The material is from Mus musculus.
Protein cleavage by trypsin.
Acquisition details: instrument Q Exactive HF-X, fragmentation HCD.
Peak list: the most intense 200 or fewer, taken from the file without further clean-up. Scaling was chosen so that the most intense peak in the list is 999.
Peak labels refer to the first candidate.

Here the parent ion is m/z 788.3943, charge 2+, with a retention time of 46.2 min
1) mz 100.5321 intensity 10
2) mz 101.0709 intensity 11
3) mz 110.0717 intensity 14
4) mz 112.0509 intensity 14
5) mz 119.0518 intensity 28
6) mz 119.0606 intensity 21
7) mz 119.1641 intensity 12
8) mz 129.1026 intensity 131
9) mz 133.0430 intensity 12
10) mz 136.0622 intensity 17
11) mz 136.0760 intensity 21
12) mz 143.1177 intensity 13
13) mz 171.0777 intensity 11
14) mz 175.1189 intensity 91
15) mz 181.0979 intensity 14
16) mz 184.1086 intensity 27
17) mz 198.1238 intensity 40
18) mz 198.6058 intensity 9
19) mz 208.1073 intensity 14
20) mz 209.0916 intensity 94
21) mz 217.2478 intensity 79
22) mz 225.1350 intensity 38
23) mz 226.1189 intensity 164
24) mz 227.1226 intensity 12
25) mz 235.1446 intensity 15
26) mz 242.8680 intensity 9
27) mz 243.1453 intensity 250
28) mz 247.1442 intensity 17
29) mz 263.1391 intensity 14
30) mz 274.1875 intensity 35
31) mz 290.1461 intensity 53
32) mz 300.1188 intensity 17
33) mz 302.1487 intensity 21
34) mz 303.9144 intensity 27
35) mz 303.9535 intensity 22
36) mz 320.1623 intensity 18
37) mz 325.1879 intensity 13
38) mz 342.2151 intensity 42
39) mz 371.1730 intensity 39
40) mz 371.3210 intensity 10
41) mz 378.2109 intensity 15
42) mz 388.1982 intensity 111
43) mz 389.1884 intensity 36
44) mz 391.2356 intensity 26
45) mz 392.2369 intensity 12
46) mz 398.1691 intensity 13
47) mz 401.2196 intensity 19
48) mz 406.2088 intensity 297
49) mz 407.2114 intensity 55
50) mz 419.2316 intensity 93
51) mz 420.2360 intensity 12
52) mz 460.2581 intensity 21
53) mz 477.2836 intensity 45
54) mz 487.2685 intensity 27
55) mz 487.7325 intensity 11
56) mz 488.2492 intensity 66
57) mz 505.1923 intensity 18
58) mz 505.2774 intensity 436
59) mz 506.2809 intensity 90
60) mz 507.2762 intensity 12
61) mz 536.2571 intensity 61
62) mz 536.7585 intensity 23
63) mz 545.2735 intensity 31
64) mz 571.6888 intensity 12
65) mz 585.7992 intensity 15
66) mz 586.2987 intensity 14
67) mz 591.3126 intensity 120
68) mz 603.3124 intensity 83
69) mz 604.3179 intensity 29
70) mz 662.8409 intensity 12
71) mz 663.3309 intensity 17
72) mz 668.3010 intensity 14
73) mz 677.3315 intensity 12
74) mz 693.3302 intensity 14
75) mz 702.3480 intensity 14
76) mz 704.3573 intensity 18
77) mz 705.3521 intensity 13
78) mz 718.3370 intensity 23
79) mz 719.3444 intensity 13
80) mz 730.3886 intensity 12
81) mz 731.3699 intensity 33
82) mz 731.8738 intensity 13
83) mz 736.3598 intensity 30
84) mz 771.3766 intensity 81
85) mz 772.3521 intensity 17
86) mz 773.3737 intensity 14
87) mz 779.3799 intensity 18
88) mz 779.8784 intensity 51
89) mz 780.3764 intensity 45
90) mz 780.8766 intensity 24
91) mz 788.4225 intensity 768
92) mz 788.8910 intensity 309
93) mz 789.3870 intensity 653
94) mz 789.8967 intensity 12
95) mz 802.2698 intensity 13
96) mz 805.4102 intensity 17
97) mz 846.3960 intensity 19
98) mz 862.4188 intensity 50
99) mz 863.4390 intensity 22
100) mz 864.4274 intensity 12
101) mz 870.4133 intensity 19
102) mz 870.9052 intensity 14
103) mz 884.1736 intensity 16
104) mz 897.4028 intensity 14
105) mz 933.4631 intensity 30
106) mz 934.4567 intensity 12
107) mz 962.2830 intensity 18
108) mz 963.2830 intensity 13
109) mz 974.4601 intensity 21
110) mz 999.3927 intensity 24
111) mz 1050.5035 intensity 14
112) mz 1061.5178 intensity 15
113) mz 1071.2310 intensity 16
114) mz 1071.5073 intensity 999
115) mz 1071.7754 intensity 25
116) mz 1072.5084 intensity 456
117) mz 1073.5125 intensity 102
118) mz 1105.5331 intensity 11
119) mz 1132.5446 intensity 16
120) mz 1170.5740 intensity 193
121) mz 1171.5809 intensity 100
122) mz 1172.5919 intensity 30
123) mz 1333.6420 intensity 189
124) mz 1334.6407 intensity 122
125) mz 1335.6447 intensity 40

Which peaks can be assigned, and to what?
101.07 Imm-Q | 136.08 Imm-Y | 175.12 y1 | 225.14 b2-H2O | 226.12 b2-NH3 | 227.12 b2-NH3 isotope | 235.14 internal YV-CO | 243.15 b2 | 263.14 internal YV | 290.15 y2 | 325.19 internal VPQ | 378.21 a3 | 388.20 b3-H2O | 391.24 internal KYV | 392.24 internal KYV isotope | 406.21 b3 | 407.21 b3 isotope | 477.28 a4 | 487.27 b4-H2O | 487.73 y8 2+ | 488.25 b4-NH3 | 505.28 b4 | 506.28 b4 isotope | 536.26 y9 2+ | 536.76 y9 2+ isotope | 603.31 y5 | 604.32 y5 isotope | 718.34 y6 | 719.34 y6 isotope | 730.39 b6 | 731.37 y12 2+ | 731.87 y12 2+ isotope | 779.38 parent-H2O 2+ | 779.88 parent-NH3 2+ | 780.38 parent-NH3 2+ isotope | 780.88 parent-NH3 2+ 2nd isotope | 846.40 y7 | 974.46 y8 | 1071.51 y9 | 1072.51 y9 isotope | 1073.51 y9 2nd isotope | 1170.57 y10 | 1171.58 y10 isotope | 1172.59 y10 2nd isotope | 1333.64 y11 | 1334.64 y11 isotope | 1335.64 y11 2nd isotope

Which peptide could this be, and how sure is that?
NKYVPQQDALEDR
Conf.: 0.99
Competing matches: -